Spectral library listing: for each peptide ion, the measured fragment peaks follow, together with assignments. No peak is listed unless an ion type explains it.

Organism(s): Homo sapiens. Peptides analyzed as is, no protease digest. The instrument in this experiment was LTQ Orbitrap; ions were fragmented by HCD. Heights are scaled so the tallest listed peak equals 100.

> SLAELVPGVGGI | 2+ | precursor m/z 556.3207
(132.102, 20) y1+
(173.128, 12) a2+
(189.122, 7) y2+
(201.123, 10) b2+
(246.144, 8) y3+
(254.149, 11) b3-H2O+
(314.170, 11) LAE internal
(383.192, 7) b4-H2O+
(401.202, 10) b4+
(496.276, 12) b5-H2O+
(499.287, 100) y6+
(514.286, 14) b5+
(595.344, 8) b6-H2O+
(598.354, 11) y7+
(613.355, 10) b6+
Estimated probability: 99%